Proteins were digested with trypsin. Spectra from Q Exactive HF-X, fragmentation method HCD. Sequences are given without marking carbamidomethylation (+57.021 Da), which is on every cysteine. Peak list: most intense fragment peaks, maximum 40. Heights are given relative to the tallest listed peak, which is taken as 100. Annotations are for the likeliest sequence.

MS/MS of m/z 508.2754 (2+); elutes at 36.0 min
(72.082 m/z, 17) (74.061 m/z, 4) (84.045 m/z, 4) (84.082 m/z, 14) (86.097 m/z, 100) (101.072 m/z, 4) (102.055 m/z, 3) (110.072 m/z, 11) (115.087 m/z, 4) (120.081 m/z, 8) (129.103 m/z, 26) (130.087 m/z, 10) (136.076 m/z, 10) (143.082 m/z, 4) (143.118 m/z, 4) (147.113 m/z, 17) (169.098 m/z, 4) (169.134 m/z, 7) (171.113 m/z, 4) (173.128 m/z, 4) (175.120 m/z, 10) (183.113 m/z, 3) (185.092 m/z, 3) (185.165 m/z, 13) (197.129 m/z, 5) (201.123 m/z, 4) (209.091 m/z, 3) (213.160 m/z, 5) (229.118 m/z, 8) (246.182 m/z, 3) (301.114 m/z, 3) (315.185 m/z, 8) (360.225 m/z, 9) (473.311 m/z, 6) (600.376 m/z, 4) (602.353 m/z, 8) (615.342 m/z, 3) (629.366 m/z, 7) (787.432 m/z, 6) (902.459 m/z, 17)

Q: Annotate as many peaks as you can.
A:
72.082: imm V
84.045: imm E-H2O
84.082: imm K-NH3
86.097: imm L/I
101.072: imm Q
102.055: imm E
129.103: y1-H2O
130.087: y1-NH3
147.113: y1
201.123: a2
229.118: b2
246.182: y2
301.114: int N[Deamidated]GQ
360.225: y3
473.311: y4
602.353: y5
787.432: y7
902.459: y8

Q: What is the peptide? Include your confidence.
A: LN[Deamidated]GQEINVK
Chance of being right: 99%

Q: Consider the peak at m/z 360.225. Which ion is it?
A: The ion y3 accounts for m/z 360.225: the last 3 residues (NVK), charge 1+.

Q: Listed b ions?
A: b2.